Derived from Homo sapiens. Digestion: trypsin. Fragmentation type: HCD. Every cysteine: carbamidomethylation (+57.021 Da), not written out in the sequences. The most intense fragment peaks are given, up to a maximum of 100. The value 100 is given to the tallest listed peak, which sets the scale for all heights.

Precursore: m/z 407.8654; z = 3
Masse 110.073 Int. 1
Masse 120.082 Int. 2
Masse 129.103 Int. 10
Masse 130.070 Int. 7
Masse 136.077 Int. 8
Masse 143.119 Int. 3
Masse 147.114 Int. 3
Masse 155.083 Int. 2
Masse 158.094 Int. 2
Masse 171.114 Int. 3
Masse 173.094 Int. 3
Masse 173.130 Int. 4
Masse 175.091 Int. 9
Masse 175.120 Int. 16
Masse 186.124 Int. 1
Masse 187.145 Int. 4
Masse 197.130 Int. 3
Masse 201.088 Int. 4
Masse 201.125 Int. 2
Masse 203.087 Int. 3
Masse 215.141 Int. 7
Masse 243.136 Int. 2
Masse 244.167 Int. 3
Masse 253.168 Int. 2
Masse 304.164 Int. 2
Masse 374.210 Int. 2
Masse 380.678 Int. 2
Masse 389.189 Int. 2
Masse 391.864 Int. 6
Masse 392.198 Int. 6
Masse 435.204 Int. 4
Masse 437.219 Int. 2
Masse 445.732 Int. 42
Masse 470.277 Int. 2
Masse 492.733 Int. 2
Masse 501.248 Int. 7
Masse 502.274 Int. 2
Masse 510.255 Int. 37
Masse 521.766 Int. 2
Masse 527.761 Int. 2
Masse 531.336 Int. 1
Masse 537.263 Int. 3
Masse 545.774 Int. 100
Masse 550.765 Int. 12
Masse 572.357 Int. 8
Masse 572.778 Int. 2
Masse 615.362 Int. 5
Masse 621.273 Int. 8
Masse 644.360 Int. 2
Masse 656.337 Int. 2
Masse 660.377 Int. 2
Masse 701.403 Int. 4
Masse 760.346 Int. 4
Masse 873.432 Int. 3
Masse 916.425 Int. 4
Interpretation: MAELRGEMER (high, 99%)
Mods: none
Molecular formula: C48H84N16O17S2
Theoretical neutral mass: 1220.5642 Da
Bonds covered: 8 of 9
From protein: Coiled-coil domain-containing protein 102A (CCDC102A, Q96A19)
Measured neutral mass: 1220.574 Da
Order not fixed by the main ion series: G6-E7
Annotation:
- y1-NH3, 158.094
- internal-AE-CO, 173.094
- a2, 175.091
- y1, 175.120
- internal-AE, 201.088
- b2, 203.087
- internal-EL-CO, 215.141
- internal-EL, 243.136
- y2, 304.164
- y6-NH3^2, 380.678
- y6^2, 389.189
- y3, 435.204
- y7-NH3^2, 437.219
- y7^2, 445.732
- internal-AELR, 470.277
- y8-H2O^2, 501.248
- y8^2, 510.255
- y9-NH3^2, 537.263
- y9^2, 545.774
- y5, 621.273
- y6-NH3, 760.346
- y7-NH3, 873.432